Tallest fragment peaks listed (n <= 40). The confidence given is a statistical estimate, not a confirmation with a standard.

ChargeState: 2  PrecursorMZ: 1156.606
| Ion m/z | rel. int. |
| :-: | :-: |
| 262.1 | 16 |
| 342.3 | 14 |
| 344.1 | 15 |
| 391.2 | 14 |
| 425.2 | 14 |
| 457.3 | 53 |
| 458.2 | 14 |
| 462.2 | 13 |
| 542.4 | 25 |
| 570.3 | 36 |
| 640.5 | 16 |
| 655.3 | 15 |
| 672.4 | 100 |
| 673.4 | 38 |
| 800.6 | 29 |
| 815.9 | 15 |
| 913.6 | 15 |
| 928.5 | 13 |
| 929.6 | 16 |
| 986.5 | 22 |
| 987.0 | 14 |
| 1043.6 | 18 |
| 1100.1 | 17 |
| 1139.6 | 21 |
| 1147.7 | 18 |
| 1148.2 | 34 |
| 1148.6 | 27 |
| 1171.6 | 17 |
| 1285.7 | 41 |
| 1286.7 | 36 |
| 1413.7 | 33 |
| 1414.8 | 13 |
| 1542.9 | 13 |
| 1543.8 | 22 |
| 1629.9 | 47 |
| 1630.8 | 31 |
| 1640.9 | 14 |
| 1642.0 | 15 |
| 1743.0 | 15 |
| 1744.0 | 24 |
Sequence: IIDDIISEKNEELQPLAESR 99%
Mods: none
Molecular formula: C99H166N26O37
Matched intensity: 76%
Bond coverage: 16 of 19
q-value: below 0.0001
Source protein: peptidylprolyl isomerase (Nmar_0007, A9A4Z8)
Fragment matches: y(2) at 262.1, b(3) at 342.3, y(3) at 391.2, b(4) at 457.3, b(4) isotope at 458.2, y(4) at 462.2, a(5) at 542.4, b(5) at 570.3, y(6) at 672.4, y(6) isotope at 673.4, y(7) at 800.6, y(8) at 913.6, y(16)++ at 928.5, y(17)++ at 986.5, y(18)++ at 1043.6, y(19)++ at 1100.1, parent-H2O++ at 1147.7, y(10) at 1171.6, y(11) at 1285.7, y(11) isotope at 1286.7, y(12) at 1413.7, y(12) isotope at 1414.8, y(13) at 1542.9, y(14) at 1629.9, y(14) isotope at 1630.8, b(14) at 1640.9, b(14) isotope at 1642.0, y(15) at 1743.0

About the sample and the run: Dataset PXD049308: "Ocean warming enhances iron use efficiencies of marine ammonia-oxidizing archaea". Sample origin: Nitrosopumilus maritimus SCM1. The proteins underwent trypsin digestion. The experiment used Orbitrap Fusion as its mass spectrometer. Fragment tolerance: 0.5 m/z.